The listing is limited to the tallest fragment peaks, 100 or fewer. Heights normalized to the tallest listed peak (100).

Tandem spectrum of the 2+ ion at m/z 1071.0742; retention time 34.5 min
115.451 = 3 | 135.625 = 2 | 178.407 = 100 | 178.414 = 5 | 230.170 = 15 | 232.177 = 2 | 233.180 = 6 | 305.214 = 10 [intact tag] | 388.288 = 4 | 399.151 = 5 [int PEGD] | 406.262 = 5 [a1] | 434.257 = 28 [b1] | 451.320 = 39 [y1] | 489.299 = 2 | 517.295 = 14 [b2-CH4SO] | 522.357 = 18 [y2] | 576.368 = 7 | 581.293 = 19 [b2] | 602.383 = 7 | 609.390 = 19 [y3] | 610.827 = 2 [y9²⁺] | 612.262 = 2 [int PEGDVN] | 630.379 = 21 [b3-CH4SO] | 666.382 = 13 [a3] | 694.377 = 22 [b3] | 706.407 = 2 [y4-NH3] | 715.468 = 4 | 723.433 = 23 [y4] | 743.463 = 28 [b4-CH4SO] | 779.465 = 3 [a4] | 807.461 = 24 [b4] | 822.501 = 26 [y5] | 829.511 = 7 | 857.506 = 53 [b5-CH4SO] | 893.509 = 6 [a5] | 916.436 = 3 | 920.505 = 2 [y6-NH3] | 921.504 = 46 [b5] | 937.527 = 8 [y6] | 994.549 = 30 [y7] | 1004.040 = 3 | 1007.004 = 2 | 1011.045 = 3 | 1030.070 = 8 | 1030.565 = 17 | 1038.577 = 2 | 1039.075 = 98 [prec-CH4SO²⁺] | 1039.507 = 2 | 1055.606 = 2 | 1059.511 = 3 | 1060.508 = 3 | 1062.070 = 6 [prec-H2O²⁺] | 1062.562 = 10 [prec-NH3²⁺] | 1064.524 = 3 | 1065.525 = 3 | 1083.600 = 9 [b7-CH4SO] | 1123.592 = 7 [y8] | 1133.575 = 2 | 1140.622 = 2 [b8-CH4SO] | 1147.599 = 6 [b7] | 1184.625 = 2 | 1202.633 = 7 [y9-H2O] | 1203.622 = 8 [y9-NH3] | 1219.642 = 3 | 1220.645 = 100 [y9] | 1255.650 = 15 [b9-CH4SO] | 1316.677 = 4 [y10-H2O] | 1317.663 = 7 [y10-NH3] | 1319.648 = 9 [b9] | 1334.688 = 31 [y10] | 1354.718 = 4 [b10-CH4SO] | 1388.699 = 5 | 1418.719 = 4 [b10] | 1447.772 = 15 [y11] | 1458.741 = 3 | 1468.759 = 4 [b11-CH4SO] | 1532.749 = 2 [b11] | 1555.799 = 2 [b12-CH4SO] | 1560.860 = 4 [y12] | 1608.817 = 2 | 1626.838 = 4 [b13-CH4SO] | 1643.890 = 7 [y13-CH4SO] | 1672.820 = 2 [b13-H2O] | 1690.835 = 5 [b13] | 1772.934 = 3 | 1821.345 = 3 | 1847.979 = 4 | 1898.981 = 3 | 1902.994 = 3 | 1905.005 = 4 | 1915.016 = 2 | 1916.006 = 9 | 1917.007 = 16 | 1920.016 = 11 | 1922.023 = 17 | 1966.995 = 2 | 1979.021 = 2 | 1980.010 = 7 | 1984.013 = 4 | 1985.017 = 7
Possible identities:
  (+304.21)-EM(+15.99)ILNPEGDVNSAK(+304.21), probability 99%
Modified residues: a TMTpro tag on the N-terminus, oxidation on M2 and a TMTpro tag on K14 | Formula: C79[13C]14H155N19[15N]4O31S | Calculated mass: 2140.1331 Da | Intensity explained: 72% | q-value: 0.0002 | Protein match: RNA-binding protein 12 (RBM12, Q9NTZ6) | Precursor neutral mass: 2140.134 Da

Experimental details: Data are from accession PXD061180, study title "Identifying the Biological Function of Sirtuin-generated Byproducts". The sample comes from Homo sapiens. Recorded for this sample: strain: HCT116; material: cell lysate; extract: soluble fraction after 48-58 °C heat gradient; multiplexed treatments: water control, O-acetyl-ADP-ribose, ADP-ribose, nicotinamide, NAD, AMP (1 mM each). Protease: trypsin. Acquisition: HCD on Orbitrap Fusion Lumos.